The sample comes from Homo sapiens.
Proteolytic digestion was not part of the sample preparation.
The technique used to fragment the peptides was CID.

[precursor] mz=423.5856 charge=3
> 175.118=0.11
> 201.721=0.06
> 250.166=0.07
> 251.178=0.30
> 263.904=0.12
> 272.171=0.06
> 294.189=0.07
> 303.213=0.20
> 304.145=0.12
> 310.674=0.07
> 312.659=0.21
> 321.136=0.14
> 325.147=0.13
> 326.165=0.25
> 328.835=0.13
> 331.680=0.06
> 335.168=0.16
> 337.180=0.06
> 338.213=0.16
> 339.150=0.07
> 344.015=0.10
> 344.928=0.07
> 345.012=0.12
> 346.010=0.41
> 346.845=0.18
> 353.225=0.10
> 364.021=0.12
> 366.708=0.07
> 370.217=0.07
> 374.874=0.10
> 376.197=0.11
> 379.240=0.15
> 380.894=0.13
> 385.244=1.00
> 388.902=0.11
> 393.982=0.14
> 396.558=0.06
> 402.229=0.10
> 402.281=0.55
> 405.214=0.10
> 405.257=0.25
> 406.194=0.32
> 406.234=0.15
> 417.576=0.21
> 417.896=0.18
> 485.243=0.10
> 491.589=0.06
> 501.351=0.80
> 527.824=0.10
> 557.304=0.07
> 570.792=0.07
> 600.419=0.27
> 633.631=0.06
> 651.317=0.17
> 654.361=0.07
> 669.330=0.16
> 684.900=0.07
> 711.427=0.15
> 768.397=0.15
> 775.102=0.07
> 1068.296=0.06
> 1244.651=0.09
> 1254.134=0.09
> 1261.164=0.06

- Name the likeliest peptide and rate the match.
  {"DVRNPSVVVKR": "almost certain, 99%"}

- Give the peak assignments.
  y1 (175.12) | y4++ (251.18) | y2 (303.21) | b6-H2O++ (326.17) | b6++ (335.17) | int(VRN) (370.22) | y10+++ (385.24) | y3 (402.28) | b4 (485.24) | y4 (501.35) | y9++ (527.82) | y5 (600.42) | b6-H2O (651.32) | b6 (669.33) | b7 (768.40)